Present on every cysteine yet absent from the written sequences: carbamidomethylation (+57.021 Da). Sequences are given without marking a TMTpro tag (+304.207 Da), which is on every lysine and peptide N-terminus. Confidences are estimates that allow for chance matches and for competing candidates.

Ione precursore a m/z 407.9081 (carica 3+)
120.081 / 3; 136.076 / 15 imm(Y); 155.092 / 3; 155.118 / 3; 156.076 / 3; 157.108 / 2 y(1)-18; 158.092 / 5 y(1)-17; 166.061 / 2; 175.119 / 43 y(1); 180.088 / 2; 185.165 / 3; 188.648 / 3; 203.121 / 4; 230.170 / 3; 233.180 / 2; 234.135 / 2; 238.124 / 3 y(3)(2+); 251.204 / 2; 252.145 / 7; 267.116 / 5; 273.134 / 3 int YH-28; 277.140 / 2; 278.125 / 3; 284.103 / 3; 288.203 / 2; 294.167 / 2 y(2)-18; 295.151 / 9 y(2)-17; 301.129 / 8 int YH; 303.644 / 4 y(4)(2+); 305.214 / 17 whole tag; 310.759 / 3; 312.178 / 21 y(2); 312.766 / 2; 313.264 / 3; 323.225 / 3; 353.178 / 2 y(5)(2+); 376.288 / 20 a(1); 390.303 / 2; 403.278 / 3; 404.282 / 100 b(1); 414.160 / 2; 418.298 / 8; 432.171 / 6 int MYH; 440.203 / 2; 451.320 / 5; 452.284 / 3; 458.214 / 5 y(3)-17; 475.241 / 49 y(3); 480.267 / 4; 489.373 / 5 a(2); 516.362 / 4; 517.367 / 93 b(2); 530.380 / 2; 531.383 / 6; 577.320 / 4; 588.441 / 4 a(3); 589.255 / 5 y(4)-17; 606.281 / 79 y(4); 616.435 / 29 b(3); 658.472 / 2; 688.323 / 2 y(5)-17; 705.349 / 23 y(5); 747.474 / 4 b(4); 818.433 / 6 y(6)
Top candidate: VLVMYHR
ID confidence: 99%
Modifications: only the fixed ones
Formula: C50[13C]7H93N13[15N]2O12S
Error: +0.0 ppm
Backbone bonds with an ion: 6 of 6
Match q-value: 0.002
Protein match: Cullin-2 (Cul2, Q9D4H8)
Location: 83-89
Protein's organism: Mus musculus
Measured neutral mass: 1220.702 Da
Peptide ends: one end was not made by the enzyme
Order not fixed by the main ion series: none

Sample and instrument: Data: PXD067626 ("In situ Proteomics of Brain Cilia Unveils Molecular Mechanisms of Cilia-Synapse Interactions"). The sample comes from Mus musculus. Recorded for this sample: extract: streptavidin-enriched biotinylated proteins; fraction: fraction 10. Digestion: trypsin. Fragmentation type: HCD.